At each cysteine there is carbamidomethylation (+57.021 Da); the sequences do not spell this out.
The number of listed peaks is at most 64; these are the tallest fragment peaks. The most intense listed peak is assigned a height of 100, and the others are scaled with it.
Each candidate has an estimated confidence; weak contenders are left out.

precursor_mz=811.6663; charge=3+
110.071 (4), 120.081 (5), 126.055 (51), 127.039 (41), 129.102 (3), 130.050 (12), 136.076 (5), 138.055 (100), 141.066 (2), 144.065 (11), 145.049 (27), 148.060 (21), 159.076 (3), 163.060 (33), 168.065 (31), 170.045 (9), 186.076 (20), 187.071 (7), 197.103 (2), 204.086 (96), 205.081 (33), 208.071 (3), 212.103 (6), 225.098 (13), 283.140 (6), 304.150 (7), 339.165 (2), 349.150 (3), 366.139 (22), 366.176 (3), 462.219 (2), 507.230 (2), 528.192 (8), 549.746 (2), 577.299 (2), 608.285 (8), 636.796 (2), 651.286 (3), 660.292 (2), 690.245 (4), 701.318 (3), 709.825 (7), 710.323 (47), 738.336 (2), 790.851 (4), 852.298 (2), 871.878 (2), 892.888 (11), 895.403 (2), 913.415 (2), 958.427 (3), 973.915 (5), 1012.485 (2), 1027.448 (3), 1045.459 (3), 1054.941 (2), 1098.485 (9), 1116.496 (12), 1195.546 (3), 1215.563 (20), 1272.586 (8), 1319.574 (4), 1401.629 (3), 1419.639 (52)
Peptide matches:
1. SHPN[Glycan:HexNAc2Hex5]ATFSAVGE - 90%
Chemical formula: C98H153N17O54 | Error: +0.9 ppm | Share of listed intensity explained: 59% | Precursor neutral mass: 2431.977 Da | Order taken from the database: S1-H2, P3-A5, T6-F7, S8-A9
Assignments:
148.06,y1
205.08,y2
304.15,y3
462.22,y5
225.10,b2
507.23,b5
913.42,b9
1012.49,b10
130.05,y1-H2O
187.07,y2-H2O
197.10,a2
138.06,HexNAc fragment oxonium
144.07,HexNAc fragment oxonium
168.07,HexNAc-2H2O oxonium
186.08,HexNAc-H2O oxonium
204.09,HexNAc oxonium
366.14,HexHexNAc oxonium
528.19,Hex2HexNAc oxonium
892.89,Y3^2
973.92,Y4^2
1054.94,Y5^2
1419.64,Y1
141.07,internal-SA-H2O
159.08,internal-SA
212.10,internal-PN
283.14,internal-PNA
110.07,immonium H
120.08,immonium F

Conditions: The sample is from Homo sapiens. Sample conditions: material: B cell receptor immunoglobulin (gel band); isotype: IgM. The protease used was Glu-C. The instrument was Orbitrap Exploris 480.